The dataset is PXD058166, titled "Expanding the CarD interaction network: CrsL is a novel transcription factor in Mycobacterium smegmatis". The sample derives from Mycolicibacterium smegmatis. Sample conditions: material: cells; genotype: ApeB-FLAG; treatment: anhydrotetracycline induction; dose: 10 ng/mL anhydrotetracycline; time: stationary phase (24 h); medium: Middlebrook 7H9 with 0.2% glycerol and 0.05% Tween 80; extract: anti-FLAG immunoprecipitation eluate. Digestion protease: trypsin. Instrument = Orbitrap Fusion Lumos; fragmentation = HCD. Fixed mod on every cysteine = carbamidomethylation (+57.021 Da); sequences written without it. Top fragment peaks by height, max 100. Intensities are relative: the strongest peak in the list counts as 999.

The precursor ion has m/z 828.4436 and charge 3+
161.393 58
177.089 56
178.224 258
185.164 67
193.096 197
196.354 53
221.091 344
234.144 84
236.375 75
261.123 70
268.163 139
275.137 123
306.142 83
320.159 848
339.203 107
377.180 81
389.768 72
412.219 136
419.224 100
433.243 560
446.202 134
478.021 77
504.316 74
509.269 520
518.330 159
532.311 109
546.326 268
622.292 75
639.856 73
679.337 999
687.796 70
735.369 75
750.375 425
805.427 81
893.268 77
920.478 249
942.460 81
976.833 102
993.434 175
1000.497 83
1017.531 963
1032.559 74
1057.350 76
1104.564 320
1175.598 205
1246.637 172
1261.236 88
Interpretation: GYVLIVSSLAAYAASPGLAPYNASK (0.99)
Modified residues: none | Formula: C115H179N27O34 | Mass error: -0.7 ppm | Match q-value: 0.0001 | Protein: Short-chain dehydrogenase/reductase SDR (MSMEI_4090, I7FPA9) | Observed mass: 2482.309 Da | Stretches of unproven order: G1-Y2, V6-Y12, G17-L18, P20-Y21, N22-A23, S24-K25
Annotation: a2 193.096; b2 221.091; y2 234.144; internal PY 261.123; internal PGL 268.163; internal AAY 306.142; b3 320.159; internal PGLA 339.203; internal AAYA 377.180; y4 419.224; b4 433.243; internal APYN 446.202; y10²⁺ 509.269; a5 518.330; b5 546.326; y6 679.337; y7 750.375; y9 920.478; y10-NH3 1000.497; y10 1017.531; y11 1104.564; y12 1175.598; y13 1246.637